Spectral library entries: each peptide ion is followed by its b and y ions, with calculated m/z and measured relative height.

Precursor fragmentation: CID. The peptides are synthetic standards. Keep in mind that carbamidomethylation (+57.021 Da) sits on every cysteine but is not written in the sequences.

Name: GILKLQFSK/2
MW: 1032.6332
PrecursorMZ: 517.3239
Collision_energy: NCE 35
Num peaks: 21
147.113 1 y1
171.113 8 b2
234.145 10 y2
255.140 1 y4++
284.197 9 b3
327.221 1 b6++
375.729 10 y6++
381.213 20 y3
400.755 1 b7++
412.292 4 b4
432.271 94 y7++
444.271 1 b8++
488.813 5 y8++
509.272 25 y4
525.376 10 b5
622.356 100 y5
653.434 13 b6
750.451 62 y6
800.503 15 b7
863.535 46 y7
887.535 15 b8

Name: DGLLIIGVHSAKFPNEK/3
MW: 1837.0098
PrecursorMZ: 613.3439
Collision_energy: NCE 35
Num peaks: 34
195.603 1 y3++
244.129 1 y4++
276.155 1 y2
286.140 24 b3
390.198 1 y3
399.224 17 b4
417.229 1 y7++
460.745 6 y8++
487.251 3 y4
503.290 1 b10++
512.308 13 b5
529.275 5 y9++
538.809 1 b11++
578.809 4 y10++
602.856 1 b12++
607.320 20 y11++
625.392 2 b6
634.320 4 y5
663.862 77 y12++
676.390 1 b13++
682.413 1 b7
720.404 100 y13++
762.414 4 y6
776.946 91 y14++
781.482 3 b8
833.452 3 y7
833.488 3 y15++
846.459 5 b16++
918.541 1 b9
920.484 1 y8
1005.573 1 b10
1057.542 1 y9
1204.705 1 b12
1213.632 1 y11

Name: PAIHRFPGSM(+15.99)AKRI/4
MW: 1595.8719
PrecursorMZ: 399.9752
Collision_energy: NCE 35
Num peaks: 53
132.102 1 y1
163.117 1 y4+++
169.097 8 b2
192.452 1 b5+++
208.653 1 y3++
210.124 1 b4++
212.128 1 y5+++
241.139 1 y6+++
241.475 1 b6+++
244.171 1 y4++
260.146 1 y7+++
282.181 1 b3
288.174 5 b5++
288.203 5 y2
292.497 2 y8+++
292.833 2 b8+++
317.689 1 y5++
321.843 5 b9+++
341.520 1 y9+++
361.708 7 b6++
370.855 1 b10+++
389.716 2 y7++
393.554 7 y10+++
394.534 1 b11+++
410.235 1 b7++
416.298 2 y3
419.240 1 b4
437.233 1 b12+++
438.242 15 y8++
439.240 54 y11+++
476.935 100 y12+++
482.262 3 b9++
487.335 4 y4
489.266 3 b13+++
500.614 90 y13+++
511.776 5 y9++
555.779 1 b10++
575.341 1 b5
589.827 4 y10++
591.298 1 b11++
634.370 1 y5
655.345 1 b12++
658.356 9 y11++
714.898 1 y12++
721.403 1 y6
722.410 1 b6
733.396 1 b13++
750.417 1 y13++
778.424 1 y7
819.462 1 b7
875.477 1 y8
876.484 1 b8
1022.545 1 y9

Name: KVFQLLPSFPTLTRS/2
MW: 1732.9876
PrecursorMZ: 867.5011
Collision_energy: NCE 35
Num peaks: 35
262.151 1 y2
363.199 1 y3
375.239 2 b3
411.229 1 y7++
413.763 1 b7++
457.279 1 b8++
476.283 1 y4
503.272 2 y9++
503.298 2 b4
577.330 1 y5
579.340 1 b10++
616.356 5 y11++
616.382 5 b5
674.383 9 y6
680.385 1 y12++
686.405 1 b12++
729.466 31 b6
753.919 1 y13++
803.454 1 y14++
814.980 7 b14++
821.452 3 y7
826.519 1 b7
908.484 3 y8
913.551 1 b8
1005.536 100 y9
1060.619 4 b9
1118.620 24 y10
1157.672 1 b10
1231.704 9 y11
1258.719 1 b11
1359.763 3 y12
1371.803 1 b12
1472.851 1 b13
1506.832 4 y13
1605.900 1 y14

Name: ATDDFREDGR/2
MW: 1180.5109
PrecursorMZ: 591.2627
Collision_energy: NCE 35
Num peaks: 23
173.092 1 b2
175.119 1 y1
232.140 65 y2
288.119 1 b3
316.659 1 y5++
347.167 5 y3
390.193 76 y6++
403.146 1 b4
447.707 30 y7++
476.210 6 y4
504.207 1 b9++
505.220 4 y8++
550.214 1 b5
555.744 2 y9++
632.311 1 y5
706.315 2 b6
779.379 1 y6
835.358 5 b7
894.406 1 y7
950.385 100 b8
1007.406 2 b9
1009.433 1 y8
1110.481 1 y9